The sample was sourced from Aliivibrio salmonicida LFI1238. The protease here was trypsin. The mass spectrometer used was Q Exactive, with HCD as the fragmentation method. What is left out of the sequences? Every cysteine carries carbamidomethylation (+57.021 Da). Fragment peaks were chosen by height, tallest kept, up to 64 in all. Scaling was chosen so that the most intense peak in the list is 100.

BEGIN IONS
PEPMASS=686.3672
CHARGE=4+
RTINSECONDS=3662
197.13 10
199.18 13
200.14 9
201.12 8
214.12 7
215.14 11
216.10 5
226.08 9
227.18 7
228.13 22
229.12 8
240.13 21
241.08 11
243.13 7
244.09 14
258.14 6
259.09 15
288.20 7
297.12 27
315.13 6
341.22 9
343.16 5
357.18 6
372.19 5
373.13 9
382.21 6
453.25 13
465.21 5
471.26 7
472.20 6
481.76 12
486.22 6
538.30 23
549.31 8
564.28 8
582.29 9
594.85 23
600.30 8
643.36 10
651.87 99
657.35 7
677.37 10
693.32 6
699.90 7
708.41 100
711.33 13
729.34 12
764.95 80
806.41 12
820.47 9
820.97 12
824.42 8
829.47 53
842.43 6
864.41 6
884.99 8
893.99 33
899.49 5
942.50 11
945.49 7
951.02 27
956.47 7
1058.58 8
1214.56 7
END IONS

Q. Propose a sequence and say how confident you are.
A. EKNVEELNEELLNLLREQFNLR (prob. 99%)

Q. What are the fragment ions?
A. 199.18 = internal LL-CO, 200.14 = internal LN-CO, 201.12 = internal VE-CO, 214.12 = internal NV, 215.14 = internal EL-CO, 216.10 = internal NE-CO, 226.08 = internal NE-H2O, 227.18 = internal LL, 228.13 = internal LN, 229.12 = internal VE, 240.13 = b2-H2O+, 241.08 = internal EE-H2O, 243.13 = internal EL, 244.09 = internal NE, 258.14 = b2+, 259.09 = internal EE, 288.20 = y2+, 341.22 = internal LLN, 343.16 = internal NVE, 357.18 = internal ELN, 372.19 = b3+, 373.13 = internal NEE, 453.25 = b4-H2O+, 471.26 = b4+, 472.20 = internal NVEE, 481.76 = y7++, 486.22 = internal EELN, 538.30 = y8++, 549.31 = y4+, 582.29 = b5-H2O+, 594.85 = y9++, 600.30 = b5+, 643.36 = y10-NH3++, 651.87 = y10++, 677.37 = y5+, 699.90 = y11-NH3++, 708.41 = y11++, 711.33 = b6-H2O+, 729.34 = b6+, 764.95 = y12++, 806.41 = y6+, 820.47 = y13-H2O++, 820.97 = y13-NH3++, 824.42 = b7-H2O+, 829.47 = y13++, 842.43 = b7+, 884.99 = y14-H2O++, 893.99 = y14++, 942.50 = y15-NH3++, 945.49 = y7-NH3+, 951.02 = y15++, 956.47 = b8+, 1058.58 = y8-NH3+, 1214.56 = b10+

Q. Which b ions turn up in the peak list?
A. b2, b3, b4, b5, b6, b7, b8 and b10.

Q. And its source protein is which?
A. Large ribosomal subunit protein uL29 (rpmC, B6EPT3), residues 8 to 29.

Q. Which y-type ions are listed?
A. y2, y4, y5, y6, y7, y8, y9, y10, y11, y12, y13, y14 and y15.